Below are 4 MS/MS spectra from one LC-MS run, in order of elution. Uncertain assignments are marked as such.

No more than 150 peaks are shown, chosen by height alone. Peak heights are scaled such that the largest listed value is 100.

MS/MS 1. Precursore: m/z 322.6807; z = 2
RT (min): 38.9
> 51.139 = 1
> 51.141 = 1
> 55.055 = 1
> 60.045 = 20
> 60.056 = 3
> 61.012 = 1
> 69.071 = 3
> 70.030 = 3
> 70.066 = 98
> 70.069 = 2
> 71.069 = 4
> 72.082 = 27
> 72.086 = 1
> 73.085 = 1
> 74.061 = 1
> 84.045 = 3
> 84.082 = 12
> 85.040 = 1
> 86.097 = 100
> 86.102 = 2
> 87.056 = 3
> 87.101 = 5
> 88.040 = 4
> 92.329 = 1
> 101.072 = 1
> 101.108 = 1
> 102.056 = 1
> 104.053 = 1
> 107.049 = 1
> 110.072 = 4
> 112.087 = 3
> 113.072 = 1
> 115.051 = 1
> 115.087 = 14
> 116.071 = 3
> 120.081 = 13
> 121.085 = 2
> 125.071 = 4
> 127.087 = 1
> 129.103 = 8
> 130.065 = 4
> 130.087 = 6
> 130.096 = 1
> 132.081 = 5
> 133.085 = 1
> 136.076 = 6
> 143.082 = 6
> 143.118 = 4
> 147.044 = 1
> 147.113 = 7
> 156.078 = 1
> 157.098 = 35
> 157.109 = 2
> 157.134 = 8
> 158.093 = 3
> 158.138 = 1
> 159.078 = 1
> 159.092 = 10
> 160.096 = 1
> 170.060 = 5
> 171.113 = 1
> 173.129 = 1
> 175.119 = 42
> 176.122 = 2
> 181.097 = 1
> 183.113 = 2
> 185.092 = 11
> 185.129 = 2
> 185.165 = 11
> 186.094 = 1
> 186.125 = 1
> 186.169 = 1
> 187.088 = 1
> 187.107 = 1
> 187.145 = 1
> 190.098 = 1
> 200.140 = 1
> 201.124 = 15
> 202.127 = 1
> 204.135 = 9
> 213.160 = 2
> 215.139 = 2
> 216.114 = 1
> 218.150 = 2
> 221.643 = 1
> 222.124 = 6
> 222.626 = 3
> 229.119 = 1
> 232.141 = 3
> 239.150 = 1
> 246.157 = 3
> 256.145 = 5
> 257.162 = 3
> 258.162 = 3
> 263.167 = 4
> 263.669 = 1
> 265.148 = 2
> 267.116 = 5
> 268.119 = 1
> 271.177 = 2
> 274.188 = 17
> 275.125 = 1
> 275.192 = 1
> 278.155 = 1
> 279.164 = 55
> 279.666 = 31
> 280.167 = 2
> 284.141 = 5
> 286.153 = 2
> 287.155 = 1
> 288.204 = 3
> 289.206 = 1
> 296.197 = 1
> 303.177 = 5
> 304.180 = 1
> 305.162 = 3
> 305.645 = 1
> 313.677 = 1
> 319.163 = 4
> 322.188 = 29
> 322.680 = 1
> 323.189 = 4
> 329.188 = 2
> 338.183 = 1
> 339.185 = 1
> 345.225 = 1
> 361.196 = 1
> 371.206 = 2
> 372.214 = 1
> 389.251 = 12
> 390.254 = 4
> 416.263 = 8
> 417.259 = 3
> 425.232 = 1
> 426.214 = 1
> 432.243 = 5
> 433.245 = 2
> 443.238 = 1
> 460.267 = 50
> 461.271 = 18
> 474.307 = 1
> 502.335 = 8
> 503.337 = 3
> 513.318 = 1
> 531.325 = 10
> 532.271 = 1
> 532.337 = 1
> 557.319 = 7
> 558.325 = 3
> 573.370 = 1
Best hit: unassigned

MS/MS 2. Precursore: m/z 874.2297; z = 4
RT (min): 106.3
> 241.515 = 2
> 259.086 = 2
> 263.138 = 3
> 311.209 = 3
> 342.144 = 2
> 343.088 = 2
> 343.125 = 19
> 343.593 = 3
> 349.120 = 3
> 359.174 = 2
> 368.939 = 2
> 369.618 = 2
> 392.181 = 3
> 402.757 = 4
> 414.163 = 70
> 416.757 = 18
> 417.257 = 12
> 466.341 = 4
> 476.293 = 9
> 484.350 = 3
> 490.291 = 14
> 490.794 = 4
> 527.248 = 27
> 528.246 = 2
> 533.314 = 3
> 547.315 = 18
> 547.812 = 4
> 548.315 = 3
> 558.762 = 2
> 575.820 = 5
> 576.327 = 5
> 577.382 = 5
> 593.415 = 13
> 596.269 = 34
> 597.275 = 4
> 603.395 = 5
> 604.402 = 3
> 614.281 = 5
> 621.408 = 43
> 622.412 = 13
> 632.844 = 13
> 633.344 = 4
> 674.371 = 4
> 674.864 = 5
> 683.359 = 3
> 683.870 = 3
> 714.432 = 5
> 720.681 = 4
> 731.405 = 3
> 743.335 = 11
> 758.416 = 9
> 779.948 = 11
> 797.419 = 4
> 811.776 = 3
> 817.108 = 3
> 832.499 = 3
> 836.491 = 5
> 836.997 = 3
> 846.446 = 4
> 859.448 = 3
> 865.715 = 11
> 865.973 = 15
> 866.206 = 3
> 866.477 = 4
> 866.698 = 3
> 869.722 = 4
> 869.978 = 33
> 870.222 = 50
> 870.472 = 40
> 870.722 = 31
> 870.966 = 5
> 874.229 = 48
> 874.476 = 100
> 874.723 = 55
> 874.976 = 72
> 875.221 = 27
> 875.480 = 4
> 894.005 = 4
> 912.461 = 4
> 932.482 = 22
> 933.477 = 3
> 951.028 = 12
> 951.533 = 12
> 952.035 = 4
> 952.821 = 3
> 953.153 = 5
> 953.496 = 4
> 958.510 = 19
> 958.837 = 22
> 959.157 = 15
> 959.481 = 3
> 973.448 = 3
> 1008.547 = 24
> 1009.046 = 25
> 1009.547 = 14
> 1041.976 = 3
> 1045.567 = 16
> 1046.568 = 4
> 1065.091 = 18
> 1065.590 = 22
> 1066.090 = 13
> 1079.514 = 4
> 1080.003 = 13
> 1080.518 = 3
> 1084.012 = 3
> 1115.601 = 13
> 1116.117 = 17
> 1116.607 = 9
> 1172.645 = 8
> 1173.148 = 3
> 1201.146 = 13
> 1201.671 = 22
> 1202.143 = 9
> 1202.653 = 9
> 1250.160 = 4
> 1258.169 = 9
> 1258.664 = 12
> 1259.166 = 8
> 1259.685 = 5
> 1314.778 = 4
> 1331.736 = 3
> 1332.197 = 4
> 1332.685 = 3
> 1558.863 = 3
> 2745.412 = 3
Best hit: no reliable match

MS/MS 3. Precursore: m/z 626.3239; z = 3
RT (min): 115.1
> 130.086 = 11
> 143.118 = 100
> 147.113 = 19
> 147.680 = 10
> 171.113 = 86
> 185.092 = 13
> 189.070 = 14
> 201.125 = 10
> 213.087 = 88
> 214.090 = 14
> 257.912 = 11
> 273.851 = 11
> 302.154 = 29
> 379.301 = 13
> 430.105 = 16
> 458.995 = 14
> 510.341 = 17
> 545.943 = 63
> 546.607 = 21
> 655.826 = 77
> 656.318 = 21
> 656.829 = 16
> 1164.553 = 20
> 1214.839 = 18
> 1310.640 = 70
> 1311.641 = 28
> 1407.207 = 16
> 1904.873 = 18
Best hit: unassigned

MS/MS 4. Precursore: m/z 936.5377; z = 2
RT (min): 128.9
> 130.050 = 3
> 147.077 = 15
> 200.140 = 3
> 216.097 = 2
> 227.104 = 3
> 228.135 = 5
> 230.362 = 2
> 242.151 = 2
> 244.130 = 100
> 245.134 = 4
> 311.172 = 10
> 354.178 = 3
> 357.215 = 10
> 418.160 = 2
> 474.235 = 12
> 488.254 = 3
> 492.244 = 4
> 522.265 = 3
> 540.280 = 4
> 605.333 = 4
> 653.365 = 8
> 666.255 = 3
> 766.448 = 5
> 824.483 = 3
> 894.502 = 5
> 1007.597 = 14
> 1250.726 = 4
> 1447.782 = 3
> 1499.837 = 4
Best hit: no peptide assigned

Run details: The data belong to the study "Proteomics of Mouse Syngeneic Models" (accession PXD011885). Origin (species): Mus musculus. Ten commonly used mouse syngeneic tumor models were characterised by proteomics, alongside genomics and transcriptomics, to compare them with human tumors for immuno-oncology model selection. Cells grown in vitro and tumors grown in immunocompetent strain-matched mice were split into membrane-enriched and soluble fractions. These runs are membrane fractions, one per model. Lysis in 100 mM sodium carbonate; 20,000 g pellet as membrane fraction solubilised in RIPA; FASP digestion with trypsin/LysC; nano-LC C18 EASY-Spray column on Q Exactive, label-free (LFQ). Sample conditions: strain: RENCA; tumor type: renal cancer; extract: membrane-enriched fraction. Proteolysis: trypsin. The instrument was Q Exactive, and the fragmentation method was HCD.